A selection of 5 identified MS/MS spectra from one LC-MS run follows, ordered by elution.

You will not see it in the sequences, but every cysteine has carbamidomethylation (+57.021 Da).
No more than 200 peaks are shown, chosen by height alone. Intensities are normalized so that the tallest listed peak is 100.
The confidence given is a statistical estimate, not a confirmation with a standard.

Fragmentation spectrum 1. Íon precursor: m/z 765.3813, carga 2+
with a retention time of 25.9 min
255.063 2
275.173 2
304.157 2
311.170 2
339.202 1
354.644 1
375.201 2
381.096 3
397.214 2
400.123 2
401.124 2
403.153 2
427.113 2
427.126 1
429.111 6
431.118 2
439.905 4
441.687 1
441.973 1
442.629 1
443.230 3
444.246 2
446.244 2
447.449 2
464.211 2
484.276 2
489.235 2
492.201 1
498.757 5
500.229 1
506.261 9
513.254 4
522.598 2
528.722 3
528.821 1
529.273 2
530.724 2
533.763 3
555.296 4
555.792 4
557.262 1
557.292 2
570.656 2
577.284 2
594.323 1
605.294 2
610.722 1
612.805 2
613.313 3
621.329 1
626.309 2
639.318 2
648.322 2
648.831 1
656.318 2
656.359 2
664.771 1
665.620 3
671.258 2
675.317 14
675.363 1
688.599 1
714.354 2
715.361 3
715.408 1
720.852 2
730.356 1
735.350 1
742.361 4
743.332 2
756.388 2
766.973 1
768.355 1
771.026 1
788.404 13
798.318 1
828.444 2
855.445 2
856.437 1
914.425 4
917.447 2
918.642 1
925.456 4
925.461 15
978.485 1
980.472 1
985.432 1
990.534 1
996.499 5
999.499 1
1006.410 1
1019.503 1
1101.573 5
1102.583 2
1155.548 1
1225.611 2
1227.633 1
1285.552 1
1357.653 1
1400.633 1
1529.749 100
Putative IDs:
1) AYADLAHIYHAER	0.99
Precursor error: +3.8 ppm; Backbone bonds with an ion: 9 of 12; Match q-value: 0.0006; Residues the ladder does not order: A1-Y2, Y9-H10, E12-R13
Explained peaks: y2 +ER (304.157) | y3 +A (375.201) | y5 +YH (675.317) | y6 +I (788.404) | y7 +H (925.461) | y8 +A (996.499) | y8 2+ (498.757) | y9 2+ +L (555.296) | y10 2+ +D (612.805) | y11 2+ +A (648.322) | b6 (605.294) | b7 +H (742.361) | b8 +I (855.445) | b10 +YH (1155.548) | y8-H2O (978.485) | y11-H2O 2+ (639.318) | y12-H2O 2+ (720.852) | b4-H2O (403.153) | a7 (714.354) | precursor (1529.749) | y9 2+ isotope (555.792)

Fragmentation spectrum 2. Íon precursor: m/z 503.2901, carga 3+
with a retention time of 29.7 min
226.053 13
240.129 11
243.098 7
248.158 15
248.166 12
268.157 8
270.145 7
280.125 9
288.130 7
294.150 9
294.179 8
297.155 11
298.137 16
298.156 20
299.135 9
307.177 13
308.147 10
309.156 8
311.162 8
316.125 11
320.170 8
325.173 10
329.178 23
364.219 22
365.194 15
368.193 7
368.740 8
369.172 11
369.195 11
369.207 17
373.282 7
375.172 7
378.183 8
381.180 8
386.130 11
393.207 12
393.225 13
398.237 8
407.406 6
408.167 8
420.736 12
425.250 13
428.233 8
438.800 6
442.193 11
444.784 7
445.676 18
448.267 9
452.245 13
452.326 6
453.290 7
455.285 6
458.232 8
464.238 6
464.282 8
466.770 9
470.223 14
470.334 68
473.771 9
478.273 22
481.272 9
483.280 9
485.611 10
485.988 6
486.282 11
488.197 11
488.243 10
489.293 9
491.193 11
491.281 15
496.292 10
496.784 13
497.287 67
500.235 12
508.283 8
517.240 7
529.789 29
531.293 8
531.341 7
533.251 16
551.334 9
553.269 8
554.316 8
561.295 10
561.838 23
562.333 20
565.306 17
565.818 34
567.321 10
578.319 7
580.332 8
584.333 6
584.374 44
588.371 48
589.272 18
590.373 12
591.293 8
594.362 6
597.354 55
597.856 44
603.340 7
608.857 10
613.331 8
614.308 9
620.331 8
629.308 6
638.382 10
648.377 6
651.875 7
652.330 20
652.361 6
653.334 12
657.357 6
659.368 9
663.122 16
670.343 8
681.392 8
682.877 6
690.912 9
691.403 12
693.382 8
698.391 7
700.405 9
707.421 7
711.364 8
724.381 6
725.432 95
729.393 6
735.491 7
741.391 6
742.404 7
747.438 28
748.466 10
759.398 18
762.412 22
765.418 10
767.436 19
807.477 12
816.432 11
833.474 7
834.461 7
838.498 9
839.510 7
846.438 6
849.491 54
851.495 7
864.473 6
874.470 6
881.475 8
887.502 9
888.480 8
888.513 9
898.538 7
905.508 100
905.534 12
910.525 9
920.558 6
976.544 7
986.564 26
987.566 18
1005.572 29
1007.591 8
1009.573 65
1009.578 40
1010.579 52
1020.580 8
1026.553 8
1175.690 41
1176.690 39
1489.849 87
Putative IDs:
1) QSVAINGIHGVALTK	0.99
Precursor error: -2.2 ppm; Backbone bonds with an ion: 10 of 14; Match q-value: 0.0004; Residues the ladder does not order: Q1-V3, V11-L13
Explained peaks: y2 +TK (248.158) | y5 +VAL (531.341) | y6 +G (588.371) | y7 +H (725.432) | y8 +I (838.498) | y9 2+ +G (448.267) | y10 +N (1009.578) | y11 2+ +I (561.838) | y12 2+ +A (597.354) | b6 (613.331) | b7 +G (670.343) | b14 2+ (681.392) | y7-H2O (707.421) | y10-H2O 2+ (496.292) | y10-NH3 2+ (496.784) | y12-H2O (1175.690) | y13-NH3 2+ (638.382) | b3-H2O (297.155) | b3-NH3 (298.137) | b4-H2O (368.193) | b4-NH3 (369.172) | b5-H2O (481.272) | b7-H2O (652.330) | b8-H2O (765.418) | b9-NH3 2+ (452.245) | b11-H2O 2+ (529.789) | b12-H2O 2+ (565.306) | precursor-H2O 3+ (497.287) | int GIHG (365.194) | int VAIN (398.237) | y12 2+ isotope (597.856) | b7-H2O isotope (653.334) | y12-H2O isotope (1176.690)
Probably co-isolated: VGTYNPLLK/2 at m/z 502.79, with y3 (373.282) | y4 (470.334) | y5 (584.374) | y6 (747.438) | y8 (905.508)

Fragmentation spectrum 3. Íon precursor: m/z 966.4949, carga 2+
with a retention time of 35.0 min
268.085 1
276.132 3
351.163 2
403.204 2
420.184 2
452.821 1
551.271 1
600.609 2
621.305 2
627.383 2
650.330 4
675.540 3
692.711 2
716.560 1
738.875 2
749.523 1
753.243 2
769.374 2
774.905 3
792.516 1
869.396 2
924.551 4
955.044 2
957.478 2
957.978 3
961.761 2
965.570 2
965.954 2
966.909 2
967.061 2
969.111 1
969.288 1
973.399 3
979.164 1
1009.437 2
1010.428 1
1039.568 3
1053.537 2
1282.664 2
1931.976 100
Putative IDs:
1) EAIAAGHDQDPSIPLELR	0.90
Precursor error: +0.2 ppm; Backbone bonds with an ion: 5 of 17; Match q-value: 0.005; Residues the ladder does not order: E1-A5, G6-H7, D8-Q9, P11-I13, P14-R18
Explained peaks: y5 (627.383) | y8 +PSI (924.551) | y9 +D (1039.568) | y11 +DQ (1282.664) | y13 2+ +GH (738.875) | b7 (650.330) | precursor-NH3 2+ (957.978) | precursor (1931.976)

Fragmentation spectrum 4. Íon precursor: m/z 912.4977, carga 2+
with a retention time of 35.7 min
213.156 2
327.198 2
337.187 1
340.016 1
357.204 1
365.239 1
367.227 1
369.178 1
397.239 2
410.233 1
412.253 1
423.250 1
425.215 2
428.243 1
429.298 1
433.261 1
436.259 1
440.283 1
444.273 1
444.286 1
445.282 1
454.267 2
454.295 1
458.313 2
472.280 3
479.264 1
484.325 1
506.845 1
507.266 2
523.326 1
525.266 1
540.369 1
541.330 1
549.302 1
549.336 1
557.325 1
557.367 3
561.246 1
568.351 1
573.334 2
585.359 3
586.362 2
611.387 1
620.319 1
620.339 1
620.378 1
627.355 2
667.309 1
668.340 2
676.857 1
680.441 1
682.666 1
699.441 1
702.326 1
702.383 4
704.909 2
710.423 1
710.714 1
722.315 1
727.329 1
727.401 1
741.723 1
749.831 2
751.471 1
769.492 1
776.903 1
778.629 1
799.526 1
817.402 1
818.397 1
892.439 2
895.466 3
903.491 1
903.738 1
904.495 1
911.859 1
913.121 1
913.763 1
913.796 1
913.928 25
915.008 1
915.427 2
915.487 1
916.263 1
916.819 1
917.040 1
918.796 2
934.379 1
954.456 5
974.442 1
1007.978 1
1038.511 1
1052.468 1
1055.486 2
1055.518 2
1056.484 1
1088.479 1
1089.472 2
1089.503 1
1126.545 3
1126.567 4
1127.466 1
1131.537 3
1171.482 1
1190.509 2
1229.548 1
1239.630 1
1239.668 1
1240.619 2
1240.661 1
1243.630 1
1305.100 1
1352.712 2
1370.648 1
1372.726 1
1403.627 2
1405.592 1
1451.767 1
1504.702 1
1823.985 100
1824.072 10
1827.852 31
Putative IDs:
1) LGTTVLIATHDEDLVAR	0.90
Precursor error: +1.1 ppm; Backbone bonds with an ion: 11 of 16; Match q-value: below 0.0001; Residues the ladder does not order: L1-T3, L14-R17
Explained peaks: y4 (458.313) | y5 +D (573.334) | y6 +E (702.383) | y7 +D (817.402) | y8 +H (954.456) | y9 +T (1055.518) | y10 +A (1126.545) | y11 +I (1239.630) | y11 2+ (620.319) | y12 +L (1352.712) | y12 2+ (676.857) | y13 +V (1451.767) | y14 2+ +T (776.903) | b5 (472.280) | b6 +L (585.359) | b8 +IA (769.492) | y12-NH3 2+ (668.340) | b5-H2O (454.267) | b7-H2O (680.441) | b8-H2O (751.471) | a6 (557.367) | precursor-H2O 2+ (903.491) | precursor (1823.985) | b6 isotope (586.362)

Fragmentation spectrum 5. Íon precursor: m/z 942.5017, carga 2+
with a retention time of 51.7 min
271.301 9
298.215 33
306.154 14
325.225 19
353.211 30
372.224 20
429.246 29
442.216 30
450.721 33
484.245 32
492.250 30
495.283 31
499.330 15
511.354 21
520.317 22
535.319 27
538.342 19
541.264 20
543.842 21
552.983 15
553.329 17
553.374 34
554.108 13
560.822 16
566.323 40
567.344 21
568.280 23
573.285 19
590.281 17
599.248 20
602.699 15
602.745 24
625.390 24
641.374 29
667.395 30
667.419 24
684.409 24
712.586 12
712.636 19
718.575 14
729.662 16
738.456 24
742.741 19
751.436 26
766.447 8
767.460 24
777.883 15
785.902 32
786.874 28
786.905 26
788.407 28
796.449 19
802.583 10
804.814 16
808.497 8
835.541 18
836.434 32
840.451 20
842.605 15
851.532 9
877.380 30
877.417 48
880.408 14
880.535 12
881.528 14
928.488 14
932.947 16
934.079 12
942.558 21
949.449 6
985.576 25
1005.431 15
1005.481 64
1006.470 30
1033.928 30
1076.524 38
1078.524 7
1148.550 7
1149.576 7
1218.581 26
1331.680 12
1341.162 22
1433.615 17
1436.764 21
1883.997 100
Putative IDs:
1) LVTPAALAAAGATNAVDAMR	0.90
Precursor error: -2.5 ppm; Backbone bonds with an ion: 8 of 19; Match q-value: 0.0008; Residues the ladder does not order: L1-V2, P4-A6, G11-A12, T13-A18, M19-R20
Explained peaks: y2 +MR (306.154) | y8 (877.417) | y10 +GA (1005.481) | y11 +A (1076.524) | y13 +AA (1218.581) | y14 +L (1331.680) | y17 2+ +PAA (785.902) | y18 2+ +T (836.434) | b6 (553.329) | b9 +LAA (808.497) | y5-H2O (573.285) | b6-H2O (535.319) | precursor (1883.997)

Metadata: Taxonomy: Caulobacter vibrioides NA1000. The sample: strain: NA1000; medium: PYE. The peptides come from proteins digested with trypsin. What were the spectra measured on? timsTOF Pro.